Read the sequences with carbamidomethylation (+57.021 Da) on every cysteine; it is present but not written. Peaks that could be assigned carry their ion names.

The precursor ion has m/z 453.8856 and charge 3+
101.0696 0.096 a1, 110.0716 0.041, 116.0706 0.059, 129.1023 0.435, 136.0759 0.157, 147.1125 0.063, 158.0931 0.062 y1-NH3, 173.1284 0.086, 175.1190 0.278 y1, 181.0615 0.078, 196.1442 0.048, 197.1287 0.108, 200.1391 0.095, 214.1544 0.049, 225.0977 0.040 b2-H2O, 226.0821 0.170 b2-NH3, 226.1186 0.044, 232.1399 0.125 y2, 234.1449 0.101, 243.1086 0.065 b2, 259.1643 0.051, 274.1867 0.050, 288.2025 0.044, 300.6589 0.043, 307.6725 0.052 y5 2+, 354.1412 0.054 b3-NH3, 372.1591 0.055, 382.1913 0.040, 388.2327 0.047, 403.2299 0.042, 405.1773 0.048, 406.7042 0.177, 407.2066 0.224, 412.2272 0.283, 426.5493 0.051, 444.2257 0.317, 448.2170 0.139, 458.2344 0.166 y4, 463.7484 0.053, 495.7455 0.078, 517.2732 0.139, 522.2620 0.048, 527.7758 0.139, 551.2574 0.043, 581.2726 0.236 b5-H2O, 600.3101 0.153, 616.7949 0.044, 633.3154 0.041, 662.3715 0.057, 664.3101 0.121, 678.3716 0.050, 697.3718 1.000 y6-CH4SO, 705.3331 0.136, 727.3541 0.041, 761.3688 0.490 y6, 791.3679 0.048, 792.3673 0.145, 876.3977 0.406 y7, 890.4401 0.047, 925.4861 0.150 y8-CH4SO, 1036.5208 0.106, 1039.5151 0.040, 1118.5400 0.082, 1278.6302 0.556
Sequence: QNQLDM[Oxidation]RPEGR (0.99)
PTMs: oxidation on M6
Formula: C53H90N20O20S
Theoretical neutral mass: 1358.6361 Da
Share of listed intensity explained: 40%
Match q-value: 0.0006
Protein's organism: Drosophila melanogaster
Measured neutral mass: 1358.635 Da

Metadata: The sample is from Drosophila melanogaster. Recorded for this sample: strain: w1118; material: sperm from seminal vesicles; time: 7 days old; medium: cornmeal medium. Protease: trypsin. Spectra from Q Exactive.